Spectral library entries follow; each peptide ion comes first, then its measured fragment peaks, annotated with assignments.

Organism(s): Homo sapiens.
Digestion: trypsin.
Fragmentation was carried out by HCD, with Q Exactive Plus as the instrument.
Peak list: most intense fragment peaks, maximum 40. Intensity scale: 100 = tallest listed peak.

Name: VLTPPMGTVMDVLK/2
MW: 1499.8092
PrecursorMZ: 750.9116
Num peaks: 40
110.072 7
120.081 12
126.055 2
129.102 11 y1-H2O
130.086 10 y1-NH3
136.076 8
143.118 7
147.113 19 y1
153.102 7
159.091 2
171.113 19 internal TP-CO
175.119 4
181.097 5 internal TP-H2O
185.164 25 a2
199.108 6 internal TP
201.106 4
201.123 4 internal TV
212.103 8
213.160 28 b2
215.139 5 internal LT
260.197 8 y2
286.139 6
314.206 7 b3
359.264 8 y3
545.786 23 y10²⁺
594.312 100 y11²⁺
605.345 5
635.831 4 y12-H2O²⁺
732.302 2
733.366 4
829.358 19
862.467 10 y8
928.422 12
993.507 10 y9
1041.511 7
1078.562 2
1090.566 36 y10
1091.554 8
1187.616 23 y11
1288.656 4 y12
Est. probability: 99%

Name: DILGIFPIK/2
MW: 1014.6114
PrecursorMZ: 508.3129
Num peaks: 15
102.887 4
120.081 10 imm(F)
136.076 9
147.112 7 y1
201.123 100 a2
229.119 21 b2
234.957 5
302.916 4
357.249 42 y3
368.978 6
371.204 4
504.316 9 y4
608.310 4
674.420 25 y6
787.503 20 y7
Est. probability: 99%

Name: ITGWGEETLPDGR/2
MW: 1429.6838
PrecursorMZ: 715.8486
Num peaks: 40
110.072 11
120.081 20
129.102 12
133.043 26
136.075 20
143.118 12
147.113 9
159.091 24 imm(W)
171.077 10
175.119 29 y1
187.144 20 a2
199.053 11
199.071 16
200.140 10
215.139 12 b2
232.140 29 y2
254.150 12 b3-H2O
262.085 40
285.155 11
286.139 19
290.080 53
338.182 8
347.102 100
432.193 20
444.220 34 y4
656.316 25
658.352 15 y6
743.346 96
787.390 18 y7
856.430 35
916.430 11 y8
933.424 13
953.441 12
970.473 95
973.457 45 y9
981.436 8
1083.550 12
1137.514 9
1140.581 48
1216.570 22 y11
Est. probability: 99%